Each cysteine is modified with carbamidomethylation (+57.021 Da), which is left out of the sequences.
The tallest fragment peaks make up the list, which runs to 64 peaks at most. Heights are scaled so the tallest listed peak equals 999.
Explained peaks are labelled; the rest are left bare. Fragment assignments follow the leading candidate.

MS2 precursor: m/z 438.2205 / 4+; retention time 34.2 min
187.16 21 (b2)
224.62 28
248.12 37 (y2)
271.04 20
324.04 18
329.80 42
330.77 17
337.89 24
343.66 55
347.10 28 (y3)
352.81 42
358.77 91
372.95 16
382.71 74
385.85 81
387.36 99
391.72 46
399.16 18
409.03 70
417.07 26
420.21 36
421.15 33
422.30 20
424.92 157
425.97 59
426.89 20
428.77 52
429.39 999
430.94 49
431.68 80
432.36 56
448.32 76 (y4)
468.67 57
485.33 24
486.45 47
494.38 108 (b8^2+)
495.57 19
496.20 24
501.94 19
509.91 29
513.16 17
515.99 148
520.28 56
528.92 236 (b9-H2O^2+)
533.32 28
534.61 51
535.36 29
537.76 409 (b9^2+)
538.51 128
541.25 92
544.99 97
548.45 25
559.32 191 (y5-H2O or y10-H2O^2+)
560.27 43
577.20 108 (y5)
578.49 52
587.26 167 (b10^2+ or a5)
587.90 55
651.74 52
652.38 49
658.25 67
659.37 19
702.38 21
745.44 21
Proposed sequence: VSHKYENESVETVTK [99%]
Modifications: none
Monoisotopic mass: 1748.8581 Da
Share of listed intensity explained: 28%
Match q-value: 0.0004
Protein: RCG34143 (Krt222, A6HIX3)
Neutral mass: 1748.853 Da

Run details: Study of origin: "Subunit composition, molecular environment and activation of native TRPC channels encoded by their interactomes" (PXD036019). The study's record names Mus musculus and Rattus norvegicus. Recorded for this sample: material: brain plasma membrane-enriched fraction; extract: solubilised in ComplexioLyte CL-91. The digestion used trypsin. Dissociation method: CID. Fragment masses are of low resolution, good to about 0.5 m/z.